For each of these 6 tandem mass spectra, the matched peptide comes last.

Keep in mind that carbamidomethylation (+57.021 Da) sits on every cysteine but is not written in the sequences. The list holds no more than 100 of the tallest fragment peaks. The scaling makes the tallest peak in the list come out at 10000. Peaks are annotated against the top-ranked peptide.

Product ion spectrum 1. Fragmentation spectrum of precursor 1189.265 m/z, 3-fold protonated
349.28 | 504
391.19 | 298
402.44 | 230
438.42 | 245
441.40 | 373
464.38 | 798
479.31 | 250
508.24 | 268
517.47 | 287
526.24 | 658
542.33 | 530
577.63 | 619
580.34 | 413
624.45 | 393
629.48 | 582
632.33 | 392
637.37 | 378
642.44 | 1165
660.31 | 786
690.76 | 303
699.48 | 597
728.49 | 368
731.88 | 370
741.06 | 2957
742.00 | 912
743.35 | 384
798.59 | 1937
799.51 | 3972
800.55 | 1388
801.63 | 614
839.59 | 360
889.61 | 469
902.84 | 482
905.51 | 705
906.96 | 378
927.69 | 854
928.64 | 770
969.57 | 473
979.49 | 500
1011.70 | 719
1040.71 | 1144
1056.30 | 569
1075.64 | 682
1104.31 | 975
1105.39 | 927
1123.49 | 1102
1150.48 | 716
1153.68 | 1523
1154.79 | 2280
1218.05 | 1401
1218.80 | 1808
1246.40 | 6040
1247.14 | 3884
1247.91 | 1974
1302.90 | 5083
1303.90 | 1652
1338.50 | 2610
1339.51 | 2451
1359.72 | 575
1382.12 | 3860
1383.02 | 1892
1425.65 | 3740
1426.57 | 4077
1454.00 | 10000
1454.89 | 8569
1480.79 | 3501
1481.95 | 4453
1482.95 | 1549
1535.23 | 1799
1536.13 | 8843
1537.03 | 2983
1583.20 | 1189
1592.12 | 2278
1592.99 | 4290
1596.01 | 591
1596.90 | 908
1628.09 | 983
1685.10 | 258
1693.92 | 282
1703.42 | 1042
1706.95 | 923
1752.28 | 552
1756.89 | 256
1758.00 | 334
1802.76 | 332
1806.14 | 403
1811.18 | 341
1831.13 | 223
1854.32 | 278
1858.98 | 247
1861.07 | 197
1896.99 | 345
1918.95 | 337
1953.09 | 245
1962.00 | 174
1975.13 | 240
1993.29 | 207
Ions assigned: [(402.44, "y4"), (517.47, "y5 +D"), (799.51, "y8 +PGQ"), (927.69, "y9 +K"), (464.38, "y9^2+"), (1040.71, "y10 +I"), (1153.68, "y11 +I"), (1480.79, "y14 +PDD"), (741.06, "y14^2+"), (798.59, "y15^2+ +D"), (905.51, "y17^2+ +TL"), (1104.31, "y20^2+ +SYF"), (1218.05, "y23^2+ +GAV"), (1246.40, "y24^2+ +G"), (1302.90, "y25^2+ +I"), (1338.50, "y26^2+ +A"), (1382.12, "y27^2+ +S"), (1425.65, "y28^2+ +S"), (1454.00, "y29^2+ +G"), (1535.23, "y30^2+ +Y"), (1592.12, "y31^2+ +L"), (660.31, "b7"), (1075.64, "b12"), (1359.72, "b16"), (1756.89, "b19 +SYF"), (479.31, "b6-18"), (642.44, "b7-18"), (699.48, "b8-18"), (632.33, "a7"), (800.55, "y8 iso1"), (1758.00, "b19 iso1")]
Putative IDs: {"GPASALYGSSAIGGAVSYFTLDPDDIIKPGQDVGAR": 0.99}
PTMs: none
Formula: C158H245N41O53
Backbone bonds with an ion: 19 of 35

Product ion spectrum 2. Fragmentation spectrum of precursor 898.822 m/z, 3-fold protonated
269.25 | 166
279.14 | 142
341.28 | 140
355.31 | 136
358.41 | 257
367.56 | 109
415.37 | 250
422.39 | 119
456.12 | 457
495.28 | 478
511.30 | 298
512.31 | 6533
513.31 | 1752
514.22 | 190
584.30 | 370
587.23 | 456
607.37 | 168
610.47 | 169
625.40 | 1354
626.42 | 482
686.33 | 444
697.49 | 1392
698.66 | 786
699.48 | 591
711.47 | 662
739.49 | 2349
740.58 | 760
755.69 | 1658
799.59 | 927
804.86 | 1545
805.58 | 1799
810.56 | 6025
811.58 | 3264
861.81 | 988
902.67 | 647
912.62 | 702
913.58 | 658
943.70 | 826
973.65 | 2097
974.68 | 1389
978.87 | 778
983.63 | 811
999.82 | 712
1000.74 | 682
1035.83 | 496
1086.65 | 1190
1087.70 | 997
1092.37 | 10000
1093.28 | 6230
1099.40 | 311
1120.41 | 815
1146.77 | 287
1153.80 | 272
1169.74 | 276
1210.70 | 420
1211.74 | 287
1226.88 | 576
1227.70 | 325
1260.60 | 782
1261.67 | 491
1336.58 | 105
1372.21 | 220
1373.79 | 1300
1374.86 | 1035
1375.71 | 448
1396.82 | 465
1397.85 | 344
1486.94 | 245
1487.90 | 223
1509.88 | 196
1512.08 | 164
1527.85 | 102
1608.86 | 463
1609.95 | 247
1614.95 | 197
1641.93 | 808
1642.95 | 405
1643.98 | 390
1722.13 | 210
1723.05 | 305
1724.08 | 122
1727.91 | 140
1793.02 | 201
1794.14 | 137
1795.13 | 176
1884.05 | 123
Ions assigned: [(358.41, "y3 +NPK"), (415.37, "y4 +G"), (902.67, "y8"), (973.65, "y9 +A"), (1086.65, "y10 +L"), (999.82, "y19^2+"), (1120.41, "y21^2+ +QL"), (584.30, "b6"), (697.49, "b7 +L"), (810.56, "b8 +L"), (1210.70, "b12"), (1396.82, "b14 +GE"), (1509.88, "b15 +I"), (755.69, "b15^2+"), (1608.86, "b16 +V"), (804.86, "b16^2+"), (1722.13, "b17 +L"), (861.81, "b17^2+"), (1793.02, "b18 +A"), (511.30, "y5-17"), (625.40, "b13-18^2+"), (698.66, "b7 iso1"), (811.58, "b8 iso1"), (974.68, "y9 iso1"), (1087.70, "y10 iso1"), (1211.74, "b12 iso1"), (1397.85, "b14 iso1"), (1609.95, "b16 iso1"), (1794.14, "b18 iso1")]
Putative IDs: {"VAEGVQLLPMTAGEIVLAFNLP(+15.99)GNPK": 0.85, "VAEGVQLLPM(+15.99)TAGEIVLAFNLPGNPK": 0.10}
PTMs: oxidation on P22
Formula: C122H200N30O36S
Backbone bonds with an ion: 12 of 25

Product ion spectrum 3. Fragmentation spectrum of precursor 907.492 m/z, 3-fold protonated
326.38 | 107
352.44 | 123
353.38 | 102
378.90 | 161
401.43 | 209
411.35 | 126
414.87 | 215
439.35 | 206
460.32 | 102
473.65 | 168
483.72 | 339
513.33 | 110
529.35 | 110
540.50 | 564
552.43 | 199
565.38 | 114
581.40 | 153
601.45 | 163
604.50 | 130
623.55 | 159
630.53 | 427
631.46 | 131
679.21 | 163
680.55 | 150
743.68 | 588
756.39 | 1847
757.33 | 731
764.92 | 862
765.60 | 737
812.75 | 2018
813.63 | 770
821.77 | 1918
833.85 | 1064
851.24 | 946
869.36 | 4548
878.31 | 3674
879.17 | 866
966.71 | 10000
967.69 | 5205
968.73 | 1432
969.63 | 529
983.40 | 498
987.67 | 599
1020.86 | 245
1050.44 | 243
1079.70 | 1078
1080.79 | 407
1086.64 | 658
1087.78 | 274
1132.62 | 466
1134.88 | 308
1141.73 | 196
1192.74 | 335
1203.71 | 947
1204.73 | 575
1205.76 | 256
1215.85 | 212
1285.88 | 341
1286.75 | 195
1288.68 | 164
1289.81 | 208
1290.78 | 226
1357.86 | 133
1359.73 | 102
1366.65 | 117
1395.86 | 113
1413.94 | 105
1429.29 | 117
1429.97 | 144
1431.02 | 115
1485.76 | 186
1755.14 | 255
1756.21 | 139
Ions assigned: [(756.39, "y8"), (869.36, "y9 +I"), (966.71, "y10 +P"), (1079.70, "y11 +L"), (540.50, "y11^2+"), (1192.74, "y12 +L"), (1132.62, "b10"), (1203.71, "b11 +A"), (764.92, "b14^2+ +PEV"), (821.77, "b15^2+ +L"), (1755.14, "b16 +L"), (878.31, "b16^2+"), (983.40, "b18^2+ +PI"), (812.75, "b15-18^2+"), (851.24, "y17^2+ or y9-18"), (757.33, "y8 iso1"), (967.69, "y10 iso1"), (1080.79, "y11 iso1"), (1204.73, "b11 iso1"), (1756.21, "b16 iso1")]
Putative IDs: {"FLEERDAGTLAPEVLLPIPEAGGVAR": 0.90}
PTMs: none
Formula: C122H198N32O38
Backbone bonds with an ion: 7 of 25

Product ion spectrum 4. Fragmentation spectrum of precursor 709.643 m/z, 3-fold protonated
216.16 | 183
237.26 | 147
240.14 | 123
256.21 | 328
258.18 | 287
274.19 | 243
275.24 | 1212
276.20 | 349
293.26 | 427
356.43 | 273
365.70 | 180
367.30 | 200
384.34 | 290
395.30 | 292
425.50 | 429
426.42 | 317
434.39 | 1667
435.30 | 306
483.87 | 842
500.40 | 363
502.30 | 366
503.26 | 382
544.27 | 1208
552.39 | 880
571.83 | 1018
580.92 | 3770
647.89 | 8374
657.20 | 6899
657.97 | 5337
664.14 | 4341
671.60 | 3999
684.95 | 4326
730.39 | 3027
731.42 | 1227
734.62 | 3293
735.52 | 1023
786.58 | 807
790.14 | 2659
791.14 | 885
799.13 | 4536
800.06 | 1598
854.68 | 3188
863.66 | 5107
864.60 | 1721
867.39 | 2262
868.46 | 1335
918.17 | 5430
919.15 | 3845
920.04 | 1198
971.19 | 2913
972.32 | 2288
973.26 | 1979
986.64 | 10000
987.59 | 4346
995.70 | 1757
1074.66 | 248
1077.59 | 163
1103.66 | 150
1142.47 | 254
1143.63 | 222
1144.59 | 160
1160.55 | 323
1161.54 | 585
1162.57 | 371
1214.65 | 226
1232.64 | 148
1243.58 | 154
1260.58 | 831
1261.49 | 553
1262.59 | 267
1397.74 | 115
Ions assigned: [(293.26, "y2 +HH"), (544.27, "y5 +GGH"), (730.39, "y7 +GE"), (867.39, "y8 +H"), (434.39, "y8^2+"), (552.39, "y10^2+ +HV"), (1160.55, "y11 +G"), (580.92, "y11^2+"), (684.95, "y13^2+ +AH"), (734.62, "y14^2+ +V"), (799.13, "y15^2+ +E"), (863.66, "y16^2+ +E"), (971.19, "y18^2+ +SQ"), (647.89, "y18^3+"), (671.60, "y19^3+ +A"), (274.19, "b3 +DAS"), (1161.54, "b11"), (1260.58, "b12 +V"), (1397.74, "b13 +H"), (918.17, "b18^2+"), (986.64, "b19^2+ +H"), (275.24, "y2-18"), (1142.47, "y11-18"), (571.83, "y11-18^2+"), (790.14, "y15-18^2+"), (256.21, "b3-18"), (503.26, "a5"), (731.42, "y7 iso1"), (868.46, "y8 iso1"), (1143.63, "y11-18 iso1"), (1162.57, "b11 iso1"), (1261.49, "b12 iso1")]
Putative IDs: {"DASQEEVAHGHVHGEGGHHH": 0.99}
PTMs: none
Formula: C87H123N33O31
Backbone bonds with an ion: 15 of 19

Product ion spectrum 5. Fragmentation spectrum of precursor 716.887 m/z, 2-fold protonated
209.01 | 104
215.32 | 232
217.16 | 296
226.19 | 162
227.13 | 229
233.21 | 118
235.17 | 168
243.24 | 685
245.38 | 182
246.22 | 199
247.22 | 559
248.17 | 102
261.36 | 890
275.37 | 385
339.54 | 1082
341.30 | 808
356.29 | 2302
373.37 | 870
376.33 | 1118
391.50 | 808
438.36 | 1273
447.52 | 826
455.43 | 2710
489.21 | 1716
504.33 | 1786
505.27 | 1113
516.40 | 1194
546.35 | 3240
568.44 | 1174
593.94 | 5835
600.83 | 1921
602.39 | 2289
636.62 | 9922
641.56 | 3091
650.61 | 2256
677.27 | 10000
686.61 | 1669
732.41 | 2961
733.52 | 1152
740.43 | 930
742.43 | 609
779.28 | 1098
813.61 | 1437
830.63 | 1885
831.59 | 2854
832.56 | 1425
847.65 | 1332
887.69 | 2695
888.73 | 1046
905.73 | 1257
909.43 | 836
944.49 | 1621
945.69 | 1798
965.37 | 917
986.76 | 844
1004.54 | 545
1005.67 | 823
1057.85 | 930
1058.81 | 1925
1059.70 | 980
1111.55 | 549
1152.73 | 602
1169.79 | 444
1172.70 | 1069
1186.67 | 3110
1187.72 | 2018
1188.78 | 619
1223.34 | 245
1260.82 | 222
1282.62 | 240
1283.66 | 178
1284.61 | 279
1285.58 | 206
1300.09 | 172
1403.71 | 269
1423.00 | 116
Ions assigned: [(247.22, "y2 +ID"), (489.21, "y4 +NK"), (602.39, "y5 +L"), (830.63, "y7 +EV"), (887.69, "y8 +G"), (986.76, "y9 +V"), (1057.85, "y10 +A"), (1172.70, "y11 +D"), (261.36, "b2 +LF"), (376.33, "b3 +D"), (447.52, "b4 +A"), (546.35, "b5 +V"), (732.41, "b7 +GE"), (831.59, "b8 +V"), (944.49, "b9 +L"), (1058.81, "b10 +N"), (1186.67, "b11 +K"), (593.94, "b11^2+"), (650.61, "b12^2+ +I"), (243.24, "b2-18"), (1169.79, "b11-17"), (1282.62, "b12-17"), (641.56, "b12-18^2+"), (233.21, "a2"), (813.61, "b8-18 or y7-17"), (733.52, "b7 iso1"), (832.56, "b8 iso1"), (888.73, "y8 iso1"), (1059.70, "b10 iso1"), (1187.72, "b11 iso1"), (1283.66, "b12-17 iso1")]
Putative IDs: {"LFDAVGEVLNKID": 0.99}
PTMs: none
Formula: C65H105N15O21
Backbone bonds with an ion: 11 of 12

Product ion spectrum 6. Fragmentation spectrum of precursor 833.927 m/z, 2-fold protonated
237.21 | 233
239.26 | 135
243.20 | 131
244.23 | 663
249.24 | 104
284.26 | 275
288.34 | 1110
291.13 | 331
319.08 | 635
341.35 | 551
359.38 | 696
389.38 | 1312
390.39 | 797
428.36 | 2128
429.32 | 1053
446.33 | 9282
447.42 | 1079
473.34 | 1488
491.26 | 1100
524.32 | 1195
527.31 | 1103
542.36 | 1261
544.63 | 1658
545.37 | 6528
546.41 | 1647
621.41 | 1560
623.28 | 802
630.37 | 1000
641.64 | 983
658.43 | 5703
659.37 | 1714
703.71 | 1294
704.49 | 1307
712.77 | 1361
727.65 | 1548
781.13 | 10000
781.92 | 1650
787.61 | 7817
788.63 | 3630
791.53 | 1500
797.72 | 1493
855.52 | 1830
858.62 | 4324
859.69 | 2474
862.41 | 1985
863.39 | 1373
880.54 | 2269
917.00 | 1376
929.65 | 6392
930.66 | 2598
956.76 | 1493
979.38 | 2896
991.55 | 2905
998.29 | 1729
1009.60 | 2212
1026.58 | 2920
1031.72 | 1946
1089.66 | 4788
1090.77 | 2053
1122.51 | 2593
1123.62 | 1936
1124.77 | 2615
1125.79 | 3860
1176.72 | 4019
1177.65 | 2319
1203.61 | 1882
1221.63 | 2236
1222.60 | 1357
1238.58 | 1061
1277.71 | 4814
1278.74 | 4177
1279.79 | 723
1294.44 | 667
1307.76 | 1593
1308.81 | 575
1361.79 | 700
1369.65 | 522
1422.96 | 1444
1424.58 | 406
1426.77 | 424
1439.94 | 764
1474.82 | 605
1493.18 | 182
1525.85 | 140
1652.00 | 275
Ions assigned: [(288.34, "y2 +LR"), (389.38, "y3 +T"), (446.33, "y4 +G"), (545.37, "y5 +V"), (658.43, "y6 +I"), (787.61, "y7 +E"), (858.62, "y8 +A"), (929.65, "y9 +A"), (1089.66, "y10 +C"), (1176.72, "y11 +S"), (1277.71, "y12 +T"), (243.20, "b2 +EL"), (491.26, "b4 +FT"), (880.54, "b8"), (1009.60, "b9 +E"), (1122.51, "b10 +I"), (1221.63, "b11 +V"), (428.36, "y4-18"), (473.34, "b4-18"), (862.41, "b8-18"), (991.55, "b9-18"), (1203.61, "b11-18"), (1361.79, "b13-18"), (1474.82, "b14-18"), (447.42, "y4 iso1"), (546.41, "y5 iso1"), (659.37, "y6 iso1"), (788.63, "y7 iso1"), (859.69, "y8 iso1"), (863.39, "b8-18 iso1"), (930.66, "y9 iso1"), (1090.77, "y10 iso1"), (1123.62, "b10 iso1"), (1177.65, "y11 iso1"), (1222.60, "b11 iso1")]
Putative IDs: {"ELFTSCAAEIVGTLR": 0.99}
PTMs: only the fixed ones
Formula: C72H119N19O24S
Backbone bonds with an ion: 12 of 14

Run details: Digest: trypsin. The mass spectrometer was LTQ Orbitrap Velos. Fragments were measured at unit resolution, so match them within 0.5 m/z.